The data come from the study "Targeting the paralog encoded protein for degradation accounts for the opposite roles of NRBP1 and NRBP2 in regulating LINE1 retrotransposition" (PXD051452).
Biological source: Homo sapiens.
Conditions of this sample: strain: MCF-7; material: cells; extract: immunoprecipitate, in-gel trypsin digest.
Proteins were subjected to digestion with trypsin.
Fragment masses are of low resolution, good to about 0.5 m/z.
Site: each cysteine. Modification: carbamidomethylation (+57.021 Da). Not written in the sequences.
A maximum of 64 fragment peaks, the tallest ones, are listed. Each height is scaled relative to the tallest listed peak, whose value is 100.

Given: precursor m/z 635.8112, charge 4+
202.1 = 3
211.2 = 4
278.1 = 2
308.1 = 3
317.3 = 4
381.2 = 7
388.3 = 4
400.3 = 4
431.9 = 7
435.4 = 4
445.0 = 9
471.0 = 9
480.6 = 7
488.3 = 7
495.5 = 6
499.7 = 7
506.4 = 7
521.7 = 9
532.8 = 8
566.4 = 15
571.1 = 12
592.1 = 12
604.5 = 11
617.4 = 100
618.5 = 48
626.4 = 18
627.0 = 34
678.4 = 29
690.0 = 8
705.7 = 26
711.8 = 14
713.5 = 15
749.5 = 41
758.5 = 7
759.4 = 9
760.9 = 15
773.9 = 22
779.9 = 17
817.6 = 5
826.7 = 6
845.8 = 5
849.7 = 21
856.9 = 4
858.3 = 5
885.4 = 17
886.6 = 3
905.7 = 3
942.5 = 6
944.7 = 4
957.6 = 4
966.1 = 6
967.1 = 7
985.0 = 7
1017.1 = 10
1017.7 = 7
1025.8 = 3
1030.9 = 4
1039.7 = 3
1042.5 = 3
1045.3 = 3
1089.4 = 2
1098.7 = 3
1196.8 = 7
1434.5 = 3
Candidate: no peptide assigned
Measured neutral mass: 2539.216 Da